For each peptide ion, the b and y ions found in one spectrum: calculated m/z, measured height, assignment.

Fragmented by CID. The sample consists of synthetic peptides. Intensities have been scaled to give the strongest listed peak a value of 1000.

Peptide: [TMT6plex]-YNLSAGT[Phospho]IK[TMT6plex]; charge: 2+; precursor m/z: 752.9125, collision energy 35
<pre>
376.276 = 490 <y1>
393.234 = 90 <b1>
489.360 = 1000 <y2>
507.276 = 130 <b2>
620.361 = 200 <b3>
670.374 = 20 <y3>
707.393 = 180 <b4>
727.395 = 70 <y4>
778.430 = 140 <b5>
798.432 = 80 <y5>
835.451 = 200 <b6>
885.464 = 120 <y6>
998.548 = 80 <y7>
1016.465 = 40 <b7>
1112.591 = 70 <y8>
1129.549 = 60 <b8>
</pre>

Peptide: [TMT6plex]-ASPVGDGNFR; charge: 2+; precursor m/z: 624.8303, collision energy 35
<pre>
301.207 = 110 <b1>
304.643 = 10 <y5²⁺>
322.187 = 10 <y2>
388.239 = 170 <b2>
474.730 = 20 <y9²⁺>
493.252 = 1000 <y4>
584.361 = 130 <b4>
608.279 = 20 <y5>
641.382 = 40 <b5>
665.300 = 40 <y6>
756.409 = 900 <b6>
764.369 = 10 <y7>
813.430 = 30 <b7>
861.421 = 250 <y8>
927.473 = 90 <b8>
948.453 = 170 <y9>
1074.542 = 80 <b9>
</pre>

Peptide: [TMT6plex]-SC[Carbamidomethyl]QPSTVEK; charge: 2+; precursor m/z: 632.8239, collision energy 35
<pre>
276.155 = 151 <y2>
317.202 = 41 <b1>
375.224 = 151 <y3>
474.726 = 14 <y8²⁺>
476.271 = 110 <y4>
477.233 = 137 <b2>
563.304 = 96 <y5>
605.291 = 1000 <b3>
660.356 = 151 <y6>
702.344 = 41 <b4>
788.415 = 14 <y7>
789.376 = 247 <b5>
890.424 = 384 <b6>
948.445 = 27 <y8>
989.492 = 411 <b7>
1118.535 = 466 <b8>
</pre>

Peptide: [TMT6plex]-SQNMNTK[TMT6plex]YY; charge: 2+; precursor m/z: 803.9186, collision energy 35
<pre>
317.202 = 70 <b1>
445.261 = 70 <b2>
459.250 = 10 <y5²⁺>
559.304 = 160 <b3>
631.850 = 490 <b7²⁺>
690.344 = 130 <b4>
702.402 = 130 <y3>
713.382 = 1000 <b8²⁺>
905.435 = 80 <b6>
917.493 = 150 <y5>
1048.533 = 120 <y6>
1162.576 = 140 <y7>
1290.635 = 80 <y8>
</pre>

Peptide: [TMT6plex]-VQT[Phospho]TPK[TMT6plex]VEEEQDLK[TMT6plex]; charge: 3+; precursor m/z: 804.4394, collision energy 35
<pre>
329.239 = 60 <b1>
376.276 = 110 <y1>
457.297 = 60 <b2>
489.360 = 330 <y2>
597.338 = 70 <b6²⁺>
604.387 = 60 <y3>
638.311 = 10 <b3>
646.873 = 80 <b7²⁺>
711.394 = 90 <b8²⁺>
732.445 = 120 <y4>
739.359 = 20 <b4>
775.915 = 100 <b9²⁺>
788.453 = 30 <y9²⁺>
836.980 = 530 <y10²⁺>
840.437 = 30 <b10²⁺>
861.488 = 70 <y5>
887.504 = 1000 <y11²⁺>
904.466 = 70 <b11²⁺>
961.979 = 330 <b12²⁺>
978.011 = 20 <y12²⁺>
990.531 = 100 <y6>
1018.521 = 30 <b13²⁺>
1042.040 = 10 <y13²⁺>
1119.573 = 70 <y7>
1218.641 = 30 <y8>
</pre>

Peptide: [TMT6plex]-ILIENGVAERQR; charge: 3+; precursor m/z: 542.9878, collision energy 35
<pre>
175.119 = 116 <y1>
230.143 = 507 <y3²⁺>
294.664 = 29 <y4²⁺>
303.178 = 58 <y2>
330.183 = 29 <y5²⁺>
343.254 = 130 <b1>
379.717 = 43 <y6²⁺>
408.228 = 116 <y7²⁺>
456.338 = 406 <b2>
459.279 = 130 <y3>
465.249 = 1000 <y8²⁺>
529.771 = 362 <y9²⁺>
569.422 = 348 <b3>
586.313 = 159 <y10²⁺>
588.321 = 58 <y4>
642.855 = 667 <y11²⁺>
659.358 = 116 <y5>
662.893 = 174 <b10²⁺>
698.465 = 478 <b4>
726.922 = 377 <b11²⁺>
758.427 = 29 <y6>
812.508 = 72 <b5>
815.448 = 29 <y7>
869.529 = 232 <b6>
929.491 = 58 <y8>
968.598 = 29 <b7>
1168.677 = 58 <b9>
</pre>